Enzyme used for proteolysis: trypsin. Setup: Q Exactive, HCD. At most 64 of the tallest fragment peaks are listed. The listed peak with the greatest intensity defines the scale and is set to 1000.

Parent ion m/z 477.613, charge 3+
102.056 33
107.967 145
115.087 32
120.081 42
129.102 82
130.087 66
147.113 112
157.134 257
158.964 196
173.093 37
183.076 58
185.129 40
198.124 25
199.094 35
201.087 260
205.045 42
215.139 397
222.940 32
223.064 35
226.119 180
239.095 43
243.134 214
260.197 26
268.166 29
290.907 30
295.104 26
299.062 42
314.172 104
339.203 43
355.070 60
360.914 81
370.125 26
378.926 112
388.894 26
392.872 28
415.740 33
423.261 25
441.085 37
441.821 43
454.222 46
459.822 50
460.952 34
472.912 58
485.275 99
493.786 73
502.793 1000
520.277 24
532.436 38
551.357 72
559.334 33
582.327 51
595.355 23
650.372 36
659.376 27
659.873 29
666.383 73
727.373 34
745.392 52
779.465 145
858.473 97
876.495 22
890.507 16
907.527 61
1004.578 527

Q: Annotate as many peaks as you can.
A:
* 147.113 = y1
* 260.197 = y2
* 423.261 = y3
* 551.357 = y4
* 666.383 = y5
* 779.465 = y6
* 907.527 = y7
* 1004.578 = y8
* 502.793 = y8(2+)
* 559.334 = y9(2+)
* 659.376 = y11(2+)
* 243.134 = b2
* 314.172 = b3
* 129.102 = y1-H2O
* 130.087 = y1-NH3
* 890.507 = y7-NH3
* 493.786 = y8-H2O(2+)
* 650.372 = y11-H2O(2+)
* 215.139 = a2
* 157.134 = internal-AI-CO
* 173.093 = internal-EA-CO
* 183.076 = internal-EA-H2O
* 185.129 = internal-AI
* 198.124 = internal-PQ-CO
* 201.087 = internal-EA
* 226.119 = internal-PQ
* 339.203 = internal-IPQ
* 485.275 = internal-QIDK
* 520.277 = internal-IDKY
* 582.327 = internal-PQIDK
* 745.392 = internal-PQIDKY
* 102.056 = E immonium
* 659.873 = y11(2+)+i

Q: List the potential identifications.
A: {"IEAIPQIDKYLK": "99%"}